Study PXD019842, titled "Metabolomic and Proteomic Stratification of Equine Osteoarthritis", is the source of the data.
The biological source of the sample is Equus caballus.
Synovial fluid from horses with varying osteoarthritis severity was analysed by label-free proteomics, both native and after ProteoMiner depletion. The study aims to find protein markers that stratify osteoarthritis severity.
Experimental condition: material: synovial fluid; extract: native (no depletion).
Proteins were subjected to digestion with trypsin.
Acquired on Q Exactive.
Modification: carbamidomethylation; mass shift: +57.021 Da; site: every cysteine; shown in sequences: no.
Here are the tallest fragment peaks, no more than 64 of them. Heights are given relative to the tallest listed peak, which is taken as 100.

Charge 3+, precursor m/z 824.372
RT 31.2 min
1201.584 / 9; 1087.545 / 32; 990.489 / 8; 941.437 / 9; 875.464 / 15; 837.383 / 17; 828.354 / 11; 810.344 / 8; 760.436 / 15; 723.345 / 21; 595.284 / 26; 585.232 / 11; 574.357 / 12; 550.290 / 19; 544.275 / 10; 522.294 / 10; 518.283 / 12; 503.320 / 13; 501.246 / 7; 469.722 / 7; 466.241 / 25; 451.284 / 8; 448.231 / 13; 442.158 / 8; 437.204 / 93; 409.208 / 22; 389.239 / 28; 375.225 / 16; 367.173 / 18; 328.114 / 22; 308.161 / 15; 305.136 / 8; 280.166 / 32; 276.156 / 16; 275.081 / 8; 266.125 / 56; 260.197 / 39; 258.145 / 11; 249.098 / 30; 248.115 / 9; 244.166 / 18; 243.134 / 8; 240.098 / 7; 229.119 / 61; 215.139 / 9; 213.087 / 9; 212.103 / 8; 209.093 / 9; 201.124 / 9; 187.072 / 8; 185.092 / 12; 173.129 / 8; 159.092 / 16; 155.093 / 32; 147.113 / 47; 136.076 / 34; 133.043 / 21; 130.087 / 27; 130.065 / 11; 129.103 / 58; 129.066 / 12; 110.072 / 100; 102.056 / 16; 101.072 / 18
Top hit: HQTVEQNTDGCNPDDWAKDLK
How sure: 99%
Mods: only the fixed ones; Theoretical neutral mass: 2470.0819 Da; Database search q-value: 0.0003; Protein: Serotransferrin (TF, A0A5F5PPA5); Location: 566-586; Neutral mass: 2470.094 Da
Annotation:
101.07 Q immonium
102.06 E immonium
110.07 H immonium
129.10 y1-H2O
130.09 y1-NH3
133.04 C(cam) immonium
147.11 y1
159.09 W immonium
173.13 internal TV-CO
185.09 internal PD-CO
201.12 internal TV
212.10 internal NP
213.09 internal PD
229.12 internal VE
248.12 b2-H2O
249.10 b2-NH3
260.20 y2
266.13 b2
275.08 internal CN
328.11 internal PDD
367.17 b3
375.23 y3
442.16 internal NPDD
448.23 b4-H2O
466.24 b4
469.72 b8^2
501.25 internal DWAK
503.32 y4
544.28 y9^2
574.36 y5
585.23 internal PDDWA
595.28 b5
723.35 b6
760.44 y6
837.38 b7
875.46 y7
990.49 y8
1087.55 y9
1201.58 y10